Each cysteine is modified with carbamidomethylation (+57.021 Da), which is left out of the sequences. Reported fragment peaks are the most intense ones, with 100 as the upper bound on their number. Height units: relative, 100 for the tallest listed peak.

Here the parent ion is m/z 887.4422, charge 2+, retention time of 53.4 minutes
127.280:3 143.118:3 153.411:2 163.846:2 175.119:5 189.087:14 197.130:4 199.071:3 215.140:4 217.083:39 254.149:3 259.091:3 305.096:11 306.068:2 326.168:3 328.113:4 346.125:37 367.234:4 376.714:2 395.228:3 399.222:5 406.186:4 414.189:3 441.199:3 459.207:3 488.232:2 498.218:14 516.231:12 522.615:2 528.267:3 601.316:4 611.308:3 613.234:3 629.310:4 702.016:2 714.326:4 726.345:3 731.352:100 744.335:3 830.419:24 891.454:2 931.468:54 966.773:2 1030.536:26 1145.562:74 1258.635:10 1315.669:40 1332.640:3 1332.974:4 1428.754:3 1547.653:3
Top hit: SEELGIDVTVPVECAR
Reliability: 0.99
Modified residues: only the fixed ones
Formula: C74H124N20O28S
Calculated monoisotopic mass: 1772.8615 Da
Mass error: +4.7 ppm
Intensity explained: 86%
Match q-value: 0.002
Organism: Sordaria macrospora
Peptide ends: one end was not made by the enzyme
Residues the ladder does not order: S1-E2, P11-E13, C14-A15
Annotation:
y1: 175.119
y3: 406.186
y6: 731.352
y7: 830.419
y8: 931.468
y9: 1030.536
y10: 1145.562
y12: 1315.669
y13: 1428.754
b2: 217.083
b3: 346.125
b4: 459.207
b5: 516.231
b6: 629.310
b7: 744.335
y6-NH3: 714.326
b2-H2O: 199.071
b3-H2O: 328.113
b4-H2O: 441.199
b5-H2O: 498.218
b6-H2O: 611.308
a2: 189.087
a5: 488.232
a6: 601.316
internal VP: 197.130
internal EE: 259.091
internal LGID: 399.222

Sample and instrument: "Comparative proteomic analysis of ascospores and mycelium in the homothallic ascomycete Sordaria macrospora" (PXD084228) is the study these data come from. The sample derives from Sordaria macrospora. Experimental condition: genotype: wild type; medium: SWG medium. Protease used: trypsin. MS2 spectra: HCD, acquired on Q Exactive HF.